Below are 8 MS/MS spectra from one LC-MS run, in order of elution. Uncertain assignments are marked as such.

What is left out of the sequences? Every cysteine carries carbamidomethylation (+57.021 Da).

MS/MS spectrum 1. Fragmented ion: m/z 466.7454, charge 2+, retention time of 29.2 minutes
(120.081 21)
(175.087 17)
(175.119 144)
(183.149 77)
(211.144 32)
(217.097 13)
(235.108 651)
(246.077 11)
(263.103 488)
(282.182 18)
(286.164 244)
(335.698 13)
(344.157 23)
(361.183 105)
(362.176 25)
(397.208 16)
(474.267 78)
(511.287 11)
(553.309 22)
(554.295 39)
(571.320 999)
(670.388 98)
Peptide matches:
1) DFVPIADR	99%
Annotated peaks:
(120.081 21) [imm(F)]
(175.087 17) [n/a]
(175.119 144) [y1]
(183.149 77) [internal-PI-CO]
(211.144 32) [internal-PI]
(217.097 13) [n/a]
(235.108 651) [a2]
(246.077 11) [n/a]
(263.103 488) [b2]
(282.182 18) [internal-PIA]
(286.164 244) [y5^2]
(335.698 13) [y6^2]
(344.157 23) [b3-H2O]
(361.183 105) [y3]
(362.176 25) [n/a]
(397.208 16) [internal-PIAD]
(474.267 78) [y4]
(511.287 11) [n/a]
(553.309 22) [y5-H2O]
(554.295 39) [b5-H2O]
(571.320 999) [y5]
(670.388 98) [y6]

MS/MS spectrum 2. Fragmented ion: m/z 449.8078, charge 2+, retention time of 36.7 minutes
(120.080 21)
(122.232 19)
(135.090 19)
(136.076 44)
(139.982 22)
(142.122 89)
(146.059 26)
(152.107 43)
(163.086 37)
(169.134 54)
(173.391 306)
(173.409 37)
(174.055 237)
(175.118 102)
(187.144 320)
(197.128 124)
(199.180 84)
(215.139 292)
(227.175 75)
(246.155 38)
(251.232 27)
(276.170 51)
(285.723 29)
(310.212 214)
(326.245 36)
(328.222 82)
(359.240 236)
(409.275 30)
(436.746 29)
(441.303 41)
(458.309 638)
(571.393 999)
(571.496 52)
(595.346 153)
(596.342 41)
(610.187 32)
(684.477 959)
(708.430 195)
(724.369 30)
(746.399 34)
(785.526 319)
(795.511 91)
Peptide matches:
1) LTILVLAR	99%
Annotated peaks:
(120.080 21) [n/a]
(122.232 19) [n/a]
(135.090 19) [n/a]
(136.076 44) [n/a]
(139.982 22) [n/a]
(142.122 89) [n/a]
(146.059 26) [n/a]
(152.107 43) [n/a]
(163.086 37) [n/a]
(169.134 54) [n/a]
(173.391 306) [n/a]
(173.409 37) [n/a]
(174.055 237) [n/a]
(175.118 102) [y1]
(187.144 320) [a2]
(197.128 124) [b2-H2O]
(199.180 84) [internal-IL-CO]
(215.139 292) [b2]
(227.175 75) [internal-IL]
(246.155 38) [y2]
(251.232 27) [n/a]
(276.170 51) [n/a]
(285.723 29) [n/a]
(310.212 214) [b3-H2O]
(326.245 36) [internal-ILV]
(328.222 82) [b3]
(359.240 236) [y3]
(409.275 30) [n/a]
(436.746 29) [n/a]
(441.303 41) [b4]
(458.309 638) [y4]
(571.393 999) [y5]
(571.496 52) [n/a]
(595.346 153) [n/a]
(596.342 41) [n/a]
(610.187 32) [n/a]
(684.477 959) [y6]
(708.430 195) [n/a]
(724.369 30) [n/a]
(746.399 34) [n/a]
(785.526 319) [y7]
(795.511 91) [n/a]

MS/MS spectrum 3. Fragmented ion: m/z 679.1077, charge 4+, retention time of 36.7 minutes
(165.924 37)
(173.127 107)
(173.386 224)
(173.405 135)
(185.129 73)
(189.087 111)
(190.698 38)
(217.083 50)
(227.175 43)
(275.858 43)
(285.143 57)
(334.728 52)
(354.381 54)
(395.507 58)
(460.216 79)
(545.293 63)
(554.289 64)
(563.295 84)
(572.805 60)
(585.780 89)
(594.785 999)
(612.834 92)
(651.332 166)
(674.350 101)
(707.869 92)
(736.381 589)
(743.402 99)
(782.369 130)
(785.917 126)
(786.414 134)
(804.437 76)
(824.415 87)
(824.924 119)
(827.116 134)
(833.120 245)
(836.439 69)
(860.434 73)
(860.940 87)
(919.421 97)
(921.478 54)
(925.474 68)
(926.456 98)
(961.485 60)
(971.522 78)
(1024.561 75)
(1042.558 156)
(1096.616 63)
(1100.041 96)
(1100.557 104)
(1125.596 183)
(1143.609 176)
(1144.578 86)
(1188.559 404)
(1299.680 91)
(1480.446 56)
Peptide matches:
1) DTSTIRPLSATVGLIPTAHGSGMFQR	90%
Annotated peaks:
(165.924 37) [n/a]
(173.127 107) [n/a]
(173.386 224) [n/a]
(173.405 135) [n/a]
(185.129 73) [n/a]
(189.087 111) [a2]
(190.698 38) [n/a]
(217.083 50) [b2]
(227.175 43) [internal-LI]
(275.858 43) [n/a]
(285.143 57) [n/a]
(334.728 52) [n/a]
(354.381 54) [n/a]
(395.507 58) [n/a]
(460.216 79) [y8^2]
(545.293 63) [n/a]
(554.289 64) [n/a]
(563.295 84) [n/a]
(572.805 60) [n/a]
(585.780 89) [y11-H2O^2]
(594.785 999) [y11^2]
(612.834 92) [b12-H2O^2]
(651.332 166) [y12^2]
(674.350 101) [b6]
(707.869 92) [y13^2]
(736.381 589) [y14^2]
(743.402 99) [n/a]
(782.369 130) [y7]
(785.917 126) [y15^2]
(786.414 134) [y15^2 M+1]
(804.437 76) [n/a]
(824.415 87) [n/a]
(824.924 119) [n/a]
(827.116 134) [n/a]
(833.120 245) [y24^3]
(836.439 69) [y16^2]
(860.434 73) [n/a]
(860.940 87) [n/a]
(919.421 97) [y8]
(921.478 54) [n/a]
(925.474 68) [n/a]
(926.456 98) [n/a]
(961.485 60) [n/a]
(971.522 78) [b9]
(1024.561 75) [n/a]
(1042.558 156) [b10]
(1096.616 63) [n/a]
(1100.041 96) [n/a]
(1100.557 104) [n/a]
(1125.596 183) [b11-H2O]
(1143.609 176) [b11]
(1144.578 86) [n/a]
(1188.559 404) [y11]
(1299.680 91) [n/a]
(1480.446 56) [n/a]

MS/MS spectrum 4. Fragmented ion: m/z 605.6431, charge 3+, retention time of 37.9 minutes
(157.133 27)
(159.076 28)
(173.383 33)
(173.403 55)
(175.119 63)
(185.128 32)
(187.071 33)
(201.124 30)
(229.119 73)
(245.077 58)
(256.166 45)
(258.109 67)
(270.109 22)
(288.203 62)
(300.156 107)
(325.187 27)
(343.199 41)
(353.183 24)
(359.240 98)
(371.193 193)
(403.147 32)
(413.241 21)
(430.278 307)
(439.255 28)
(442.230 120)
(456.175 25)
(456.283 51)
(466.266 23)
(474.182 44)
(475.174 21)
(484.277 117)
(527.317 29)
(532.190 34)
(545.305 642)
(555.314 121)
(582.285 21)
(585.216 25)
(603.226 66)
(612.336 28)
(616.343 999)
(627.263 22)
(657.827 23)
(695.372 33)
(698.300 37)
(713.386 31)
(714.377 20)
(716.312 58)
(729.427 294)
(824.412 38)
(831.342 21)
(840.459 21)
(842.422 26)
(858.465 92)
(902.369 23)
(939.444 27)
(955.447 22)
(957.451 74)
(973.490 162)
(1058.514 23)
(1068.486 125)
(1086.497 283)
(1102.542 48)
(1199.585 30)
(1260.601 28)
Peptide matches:
1) LDAALAGTEDELADAALR	99%
Annotated peaks:
(157.133 27) [internal-AL-CO]
(159.076 28) [internal-GT]
(173.383 33) [n/a]
(173.403 55) [n/a]
(175.119 63) [y1]
(185.128 32) [internal-AL]
(187.071 33) [internal-DA]
(201.124 30) [a2]
(229.119 73) [b2]
(245.077 58) [internal-ED]
(256.166 45) [internal-AAL]
(258.109 67) [internal-DAA]
(270.109 22) [n/a]
(288.203 62) [y2]
(300.156 107) [b3]
(325.187 27) [n/a]
(343.199 41) [a4]
(353.183 24) [b4-H2O]
(359.240 98) [y3]
(371.193 193) [b4]
(403.147 32) [internal-GTED]
(413.241 21) [n/a]
(430.278 307) [y4]
(439.255 28) [n/a]
(442.230 120) [n/a]
(456.175 25) [n/a]
(456.283 51) [a5]
(466.266 23) [b5-H2O]
(474.182 44) [n/a]
(475.174 21) [n/a]
(484.277 117) [b5]
(527.317 29) [a6]
(532.190 34) [n/a]
(545.305 642) [y5]
(555.314 121) [b6]
(582.285 21) [n/a]
(585.216 25) [n/a]
(603.226 66) [n/a]
(612.336 28) [b7]
(616.343 999) [y6]
(627.263 22) [n/a]
(657.827 23) [n/a]
(695.372 33) [b8-H2O]
(698.300 37) [n/a]
(713.386 31) [b8]
(714.377 20) [n/a]
(716.312 58) [n/a]
(729.427 294) [y7]
(824.412 38) [b9-H2O]
(831.342 21) [n/a]
(840.459 21) [y8-H2O]
(842.422 26) [b9]
(858.465 92) [y8]
(902.369 23) [n/a]
(939.444 27) [b10-H2O]
(955.447 22) [n/a]
(957.451 74) [b10]
(973.490 162) [y9]
(1058.514 23) [n/a]
(1068.486 125) [b11-H2O]
(1086.497 283) [b11]
(1102.542 48) [y10]
(1199.585 30) [b12]
(1260.601 28) [y12]

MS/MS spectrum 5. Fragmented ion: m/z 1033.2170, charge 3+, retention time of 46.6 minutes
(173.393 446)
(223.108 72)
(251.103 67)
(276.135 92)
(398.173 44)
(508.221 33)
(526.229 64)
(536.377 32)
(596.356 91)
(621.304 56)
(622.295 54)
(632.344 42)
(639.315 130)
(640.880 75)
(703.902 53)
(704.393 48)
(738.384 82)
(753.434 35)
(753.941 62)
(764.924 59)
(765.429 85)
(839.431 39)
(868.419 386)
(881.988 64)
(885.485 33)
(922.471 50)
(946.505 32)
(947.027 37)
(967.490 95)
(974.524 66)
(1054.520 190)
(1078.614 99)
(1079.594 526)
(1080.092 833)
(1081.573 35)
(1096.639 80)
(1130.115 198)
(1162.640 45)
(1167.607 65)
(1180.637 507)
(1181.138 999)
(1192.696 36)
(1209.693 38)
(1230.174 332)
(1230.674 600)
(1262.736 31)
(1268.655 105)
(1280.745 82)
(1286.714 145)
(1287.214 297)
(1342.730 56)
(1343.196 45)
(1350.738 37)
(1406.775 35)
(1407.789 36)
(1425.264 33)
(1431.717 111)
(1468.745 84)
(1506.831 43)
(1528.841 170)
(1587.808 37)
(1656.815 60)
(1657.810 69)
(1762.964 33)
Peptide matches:
1) SYFQLVTTPLGGAPHPPFIITVENITER	90%
Annotated peaks:
(173.393 446) [n/a]
(223.108 72) [a2]
(251.103 67) [b2]
(276.135 92) [n/a]
(398.173 44) [b3]
(508.221 33) [b4-H2O]
(526.229 64) [b4]
(536.377 32) [n/a]
(596.356 91) [n/a]
(621.304 56) [b5-H2O]
(622.295 54) [b5-NH3]
(632.344 42) [y5]
(639.315 130) [b5]
(640.880 75) [n/a]
(703.902 53) [n/a]
(704.393 48) [n/a]
(738.384 82) [b6]
(753.434 35) [n/a]
(753.941 62) [n/a]
(764.924 59) [y13^2]
(765.429 85) [y13^2 M+1]
(839.431 39) [b7]
(868.419 386) [n/a]
(881.988 64) [y15^2]
(885.485 33) [n/a]
(922.471 50) [b8-H2O]
(946.505 32) [n/a]
(947.027 37) [n/a]
(967.490 95) [n/a]
(974.524 66) [y18^2]
(1054.520 190) [n/a]
(1078.614 99) [n/a]
(1079.594 526) [y20^2]
(1080.092 833) [y20^2 M+1]
(1081.573 35) [n/a]
(1096.639 80) [n/a]
(1130.115 198) [y21^2]
(1162.640 45) [n/a]
(1167.607 65) [n/a]
(1180.637 507) [y22^2]
(1181.138 999) [y22^2 M+1]
(1192.696 36) [n/a]
(1209.693 38) [n/a]
(1230.174 332) [y23^2]
(1230.674 600) [y23^2 M+1]
(1262.736 31) [n/a]
(1268.655 105) [n/a]
(1280.745 82) [n/a]
(1286.714 145) [y24^2]
(1287.214 297) [y24^2 M+1]
(1342.730 56) [n/a]
(1343.196 45) [n/a]
(1350.738 37) [y25^2]
(1406.775 35) [n/a]
(1407.789 36) [n/a]
(1425.264 33) [n/a]
(1431.717 111) [n/a]
(1468.745 84) [n/a]
(1506.831 43) [n/a]
(1528.841 170) [y13]
(1587.808 37) [n/a]
(1656.815 60) [n/a]
(1657.810 69) [n/a]
(1762.964 33) [y15]

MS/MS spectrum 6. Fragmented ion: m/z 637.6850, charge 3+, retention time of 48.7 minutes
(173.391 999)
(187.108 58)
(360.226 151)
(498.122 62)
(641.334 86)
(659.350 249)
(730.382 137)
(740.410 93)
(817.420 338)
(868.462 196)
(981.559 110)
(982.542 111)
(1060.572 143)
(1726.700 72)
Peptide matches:
1) MPALEVVQILSAGVDNVR	90%
Annotated peaks:
(173.391 999) [n/a]
(187.108 58) [n/a]
(360.226 151) [n/a]
(498.122 62) [n/a]
(641.334 86) [b6]
(659.350 249) [y6]
(730.382 137) [y7]
(740.410 93) [b7]
(817.420 338) [y8]
(868.462 196) [b8]
(981.559 110) [b9]
(982.542 111) [n/a]
(1060.572 143) [n/a]
(1726.700 72) [n/a]

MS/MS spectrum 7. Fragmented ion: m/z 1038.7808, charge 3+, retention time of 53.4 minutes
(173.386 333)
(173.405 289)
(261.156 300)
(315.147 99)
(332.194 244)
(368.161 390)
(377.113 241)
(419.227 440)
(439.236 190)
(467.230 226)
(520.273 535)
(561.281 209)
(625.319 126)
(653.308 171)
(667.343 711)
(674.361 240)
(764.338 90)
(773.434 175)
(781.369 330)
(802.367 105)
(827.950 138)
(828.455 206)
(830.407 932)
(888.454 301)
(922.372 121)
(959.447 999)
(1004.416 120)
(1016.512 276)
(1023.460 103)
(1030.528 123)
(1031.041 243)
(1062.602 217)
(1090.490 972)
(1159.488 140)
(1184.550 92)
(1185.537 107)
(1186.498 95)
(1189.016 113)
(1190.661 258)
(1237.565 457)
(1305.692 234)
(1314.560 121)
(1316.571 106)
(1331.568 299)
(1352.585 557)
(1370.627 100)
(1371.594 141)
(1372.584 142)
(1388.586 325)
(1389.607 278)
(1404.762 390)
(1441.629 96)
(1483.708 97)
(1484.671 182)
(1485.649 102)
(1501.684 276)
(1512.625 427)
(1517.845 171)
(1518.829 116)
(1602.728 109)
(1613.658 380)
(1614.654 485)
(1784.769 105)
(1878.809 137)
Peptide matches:
1) YGFVWQGNSYEGLTCDFMEYFTSAGGK	99%
Annotated peaks:
(173.386 333) [n/a]
(173.405 289) [n/a]
(261.156 300) [y3]
(315.147 99) [internal-WQ]
(332.194 244) [y4]
(368.161 390) [b3]
(377.113 241) [internal-TCD]
(419.227 440) [y5]
(439.236 190) [a4]
(467.230 226) [b4]
(520.273 535) [y6]
(561.281 209) [internal-FVWQ]
(625.319 126) [a5]
(653.308 171) [b5]
(667.343 711) [y7]
(674.361 240) [n/a]
(764.338 90) [b6-NH3]
(773.434 175) [n/a]
(781.369 330) [b6]
(802.367 105) [n/a]
(827.950 138) [n/a]
(828.455 206) [n/a]
(830.407 932) [y8]
(888.454 301) [n/a]
(922.372 121) [n/a]
(959.447 999) [y9]
(1004.416 120) [n/a]
(1016.512 276) [n/a]
(1023.460 103) [n/a]
(1030.528 123) [n/a]
(1031.041 243) [n/a]
(1062.602 217) [n/a]
(1090.490 972) [y10]
(1159.488 140) [n/a]
(1184.550 92) [n/a]
(1185.537 107) [n/a]
(1186.498 95) [n/a]
(1189.016 113) [n/a]
(1190.661 258) [n/a]
(1237.565 457) [y11]
(1305.692 234) [n/a]
(1314.560 121) [b11-NH3]
(1316.571 106) [n/a]
(1331.568 299) [b11]
(1352.585 557) [y12]
(1370.627 100) [n/a]
(1371.594 141) [n/a]
(1372.584 142) [n/a]
(1388.586 325) [b12]
(1389.607 278) [n/a]
(1404.762 390) [n/a]
(1441.629 96) [n/a]
(1483.708 97) [n/a]
(1484.671 182) [n/a]
(1485.649 102) [n/a]
(1501.684 276) [b13]
(1512.625 427) [y13]
(1517.845 171) [n/a]
(1518.829 116) [n/a]
(1602.728 109) [b14]
(1613.658 380) [y14]
(1614.654 485) [y14 M+1]
(1784.769 105) [n/a]
(1878.809 137) [n/a]

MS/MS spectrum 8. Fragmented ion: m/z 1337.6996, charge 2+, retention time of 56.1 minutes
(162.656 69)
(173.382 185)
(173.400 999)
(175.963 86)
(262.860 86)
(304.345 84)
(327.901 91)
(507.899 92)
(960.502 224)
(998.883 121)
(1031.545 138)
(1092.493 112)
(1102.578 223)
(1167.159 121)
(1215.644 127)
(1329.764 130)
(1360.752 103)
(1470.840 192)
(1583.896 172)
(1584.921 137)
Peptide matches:
1) GSDSSANPYLVLAALLAAGETGVIGEAK	60%
Annotated peaks:
(162.656 69) [n/a]
(173.382 185) [n/a]
(173.400 999) [n/a]
(175.963 86) [n/a]
(262.860 86) [n/a]
(304.345 84) [n/a]
(327.901 91) [n/a]
(507.899 92) [n/a]
(960.502 224) [y10]
(998.883 121) [n/a]
(1031.545 138) [y11]
(1092.493 112) [n/a]
(1102.578 223) [y12]
(1167.159 121) [n/a]
(1215.644 127) [y13]
(1329.764 130) [n/a]
(1360.752 103) [n/a]
(1470.840 192) [y16]
(1583.896 172) [y17]
(1584.921 137) [n/a]

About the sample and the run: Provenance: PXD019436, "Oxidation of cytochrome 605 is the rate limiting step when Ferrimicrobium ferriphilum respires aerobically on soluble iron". Organism: Ferrimicrobium acidiphilum DSM 19497. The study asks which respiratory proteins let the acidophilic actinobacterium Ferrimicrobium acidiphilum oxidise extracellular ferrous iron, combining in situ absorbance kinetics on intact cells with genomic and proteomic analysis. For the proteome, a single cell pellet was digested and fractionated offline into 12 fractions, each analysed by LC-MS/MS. Proteins were cut into peptides with trypsin. These are HCD spectra acquired on Orbitrap Fusion.